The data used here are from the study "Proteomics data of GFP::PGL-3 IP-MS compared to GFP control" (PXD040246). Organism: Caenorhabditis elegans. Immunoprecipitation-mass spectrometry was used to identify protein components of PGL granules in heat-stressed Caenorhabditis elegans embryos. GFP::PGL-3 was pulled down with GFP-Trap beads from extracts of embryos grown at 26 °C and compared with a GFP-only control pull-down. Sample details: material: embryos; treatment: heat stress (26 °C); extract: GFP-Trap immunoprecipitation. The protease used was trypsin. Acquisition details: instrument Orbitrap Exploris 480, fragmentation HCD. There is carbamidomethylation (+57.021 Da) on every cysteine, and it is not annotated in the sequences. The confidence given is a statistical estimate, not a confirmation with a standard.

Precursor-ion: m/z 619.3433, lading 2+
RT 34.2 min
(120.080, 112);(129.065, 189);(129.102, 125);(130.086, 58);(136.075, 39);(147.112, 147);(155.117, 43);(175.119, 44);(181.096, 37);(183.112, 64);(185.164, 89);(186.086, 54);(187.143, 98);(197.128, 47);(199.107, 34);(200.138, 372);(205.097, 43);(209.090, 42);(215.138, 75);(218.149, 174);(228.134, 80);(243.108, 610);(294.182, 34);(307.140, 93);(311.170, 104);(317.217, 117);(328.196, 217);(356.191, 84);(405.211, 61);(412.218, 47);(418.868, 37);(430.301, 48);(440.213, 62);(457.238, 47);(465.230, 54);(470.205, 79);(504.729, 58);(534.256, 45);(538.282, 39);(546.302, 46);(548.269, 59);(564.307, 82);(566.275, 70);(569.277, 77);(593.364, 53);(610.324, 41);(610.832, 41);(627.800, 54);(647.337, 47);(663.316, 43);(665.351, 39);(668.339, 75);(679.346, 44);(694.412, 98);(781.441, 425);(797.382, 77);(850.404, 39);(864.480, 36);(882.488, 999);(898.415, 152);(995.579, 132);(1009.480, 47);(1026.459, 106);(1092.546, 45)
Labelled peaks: y1 147.112, y2 218.149, y3 317.217, y4 430.301, y5 593.364, y6 694.412, y7 781.441, y8 882.488, y9 995.579, b2 129.065, b3 243.108, b4 356.191, b5 457.238, y1-H2O 129.102, y1-NH3 130.086, y2-H2O 200.138, y8-H2O 864.480, y10-H2O²⁺ 546.302, b5-NH3 440.213, a4 328.196, p-NH3²⁺ 610.832, int. AN 186.086, int. IT-CO 187.143, int. IT-H2O 197.128, int. IT 215.138, int. NI 228.134, int. STYL 465.230, Y immonium 136.075
Top candidate: GANITSTYLVAK (99%)
Modified residues: none
Molecular formula: C55H92N14O18
Monoisotopic mass: 1236.6714 Da
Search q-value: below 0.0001
Source protein: WD_REPEATS_REGION domain-containing protein (npp-23, Q17872)
Protein positions: 255-266
Residues whose order the peaks leave open: G1-A2